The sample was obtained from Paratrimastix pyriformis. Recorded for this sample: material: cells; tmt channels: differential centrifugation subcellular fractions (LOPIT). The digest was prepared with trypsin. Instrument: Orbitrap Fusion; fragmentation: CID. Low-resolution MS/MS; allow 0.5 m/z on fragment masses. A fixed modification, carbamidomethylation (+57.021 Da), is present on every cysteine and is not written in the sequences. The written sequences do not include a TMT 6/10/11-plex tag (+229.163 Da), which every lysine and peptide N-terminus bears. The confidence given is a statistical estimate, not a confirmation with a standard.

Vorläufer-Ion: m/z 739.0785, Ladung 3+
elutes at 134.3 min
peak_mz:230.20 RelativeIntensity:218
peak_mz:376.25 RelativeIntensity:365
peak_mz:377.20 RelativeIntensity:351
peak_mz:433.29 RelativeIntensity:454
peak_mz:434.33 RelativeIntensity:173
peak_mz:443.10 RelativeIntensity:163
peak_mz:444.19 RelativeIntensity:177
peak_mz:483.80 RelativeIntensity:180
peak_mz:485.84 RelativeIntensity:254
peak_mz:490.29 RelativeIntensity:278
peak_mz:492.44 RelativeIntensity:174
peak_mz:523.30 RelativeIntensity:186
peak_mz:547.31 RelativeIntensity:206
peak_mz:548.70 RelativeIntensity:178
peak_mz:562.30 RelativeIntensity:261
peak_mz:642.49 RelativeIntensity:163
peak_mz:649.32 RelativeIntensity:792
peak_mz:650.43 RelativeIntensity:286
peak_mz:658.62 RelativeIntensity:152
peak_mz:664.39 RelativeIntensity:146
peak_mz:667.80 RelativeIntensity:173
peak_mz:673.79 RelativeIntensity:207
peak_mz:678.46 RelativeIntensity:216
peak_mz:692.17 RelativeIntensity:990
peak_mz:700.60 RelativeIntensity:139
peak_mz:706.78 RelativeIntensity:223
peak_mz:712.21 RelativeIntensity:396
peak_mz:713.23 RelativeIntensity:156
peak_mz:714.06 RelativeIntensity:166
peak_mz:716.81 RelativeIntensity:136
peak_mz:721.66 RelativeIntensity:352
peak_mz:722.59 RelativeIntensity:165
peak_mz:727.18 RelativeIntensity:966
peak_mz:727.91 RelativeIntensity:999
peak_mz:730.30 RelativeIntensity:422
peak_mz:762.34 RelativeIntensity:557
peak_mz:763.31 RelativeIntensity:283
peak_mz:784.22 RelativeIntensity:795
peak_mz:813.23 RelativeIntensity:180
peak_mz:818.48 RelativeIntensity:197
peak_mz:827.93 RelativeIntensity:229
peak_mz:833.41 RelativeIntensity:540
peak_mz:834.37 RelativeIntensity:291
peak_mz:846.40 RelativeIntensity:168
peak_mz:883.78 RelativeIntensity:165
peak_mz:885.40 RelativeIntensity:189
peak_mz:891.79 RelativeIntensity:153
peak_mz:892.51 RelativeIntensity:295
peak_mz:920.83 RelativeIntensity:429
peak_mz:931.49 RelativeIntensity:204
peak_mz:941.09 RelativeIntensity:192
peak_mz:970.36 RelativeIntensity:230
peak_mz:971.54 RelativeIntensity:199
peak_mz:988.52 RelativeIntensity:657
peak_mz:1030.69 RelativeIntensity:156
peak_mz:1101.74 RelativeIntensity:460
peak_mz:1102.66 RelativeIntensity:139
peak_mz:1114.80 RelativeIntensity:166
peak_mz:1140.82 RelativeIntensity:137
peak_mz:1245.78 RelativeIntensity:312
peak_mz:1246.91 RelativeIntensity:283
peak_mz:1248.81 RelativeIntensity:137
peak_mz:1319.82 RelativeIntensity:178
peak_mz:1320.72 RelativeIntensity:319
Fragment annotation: y1 +K = 376.25; y2 +G = 433.29; y3 +E = 562.30; y4 +S = 649.32; y5 +I = 762.34; y6 +A = 833.41; y7^2+ +H = 485.84; y8 +M = 1101.74; y10^2+ +TI = 658.62; b9 = 1245.78; b10^2+ +H = 692.17; b11^2+ +A = 727.18; b12^2+ +I = 784.22; b13^2+ +S = 827.93; b15^2+ +EG = 920.83; b13-H2O^2+ = 818.48; y2 isotope = 434.33; y4 isotope = 650.43; y5 isotope = 763.31; y6 isotope = 834.37; y8 isotope = 1102.66; b9 isotope = 1246.91
What it could be:
1) ENLNLSTIMHAISEGK (confident)
Calculated mass: 2214.2084 Da | Intensity explained: 48% | Protein: adenosine deaminase (PAPYR_4924, A0ABQ8UL16) | Stretches of unproven order: E1-S6, T7-I8